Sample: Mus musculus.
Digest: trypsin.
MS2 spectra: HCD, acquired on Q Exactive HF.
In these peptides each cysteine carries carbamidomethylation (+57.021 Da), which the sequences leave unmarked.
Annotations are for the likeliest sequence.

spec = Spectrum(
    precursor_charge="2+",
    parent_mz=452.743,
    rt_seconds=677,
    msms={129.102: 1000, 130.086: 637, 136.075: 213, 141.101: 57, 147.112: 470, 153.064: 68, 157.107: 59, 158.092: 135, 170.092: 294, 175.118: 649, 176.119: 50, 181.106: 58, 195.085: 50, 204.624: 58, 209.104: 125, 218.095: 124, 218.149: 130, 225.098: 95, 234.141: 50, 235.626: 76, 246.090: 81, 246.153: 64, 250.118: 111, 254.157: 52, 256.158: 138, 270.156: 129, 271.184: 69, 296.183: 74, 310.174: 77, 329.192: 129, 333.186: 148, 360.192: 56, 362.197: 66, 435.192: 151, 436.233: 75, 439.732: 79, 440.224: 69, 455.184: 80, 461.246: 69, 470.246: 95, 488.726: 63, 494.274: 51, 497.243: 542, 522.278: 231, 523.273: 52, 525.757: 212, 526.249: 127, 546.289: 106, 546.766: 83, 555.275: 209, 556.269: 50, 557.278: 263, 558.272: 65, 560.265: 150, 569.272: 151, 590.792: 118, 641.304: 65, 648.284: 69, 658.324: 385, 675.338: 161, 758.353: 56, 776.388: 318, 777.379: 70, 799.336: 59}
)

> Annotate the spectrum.
y1 +R 175.118
y5 546.289
y6 +E 675.338
y7 +T 776.388
y1-H2O 157.107
y1-NH3 158.092
y6-NH3 658.324

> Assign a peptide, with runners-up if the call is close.
#1 KTENAVSR - strong, 95%

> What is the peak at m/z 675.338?
It is y6 at m/z 675.338: the last 6 residues (ENAVSR), charge 1+.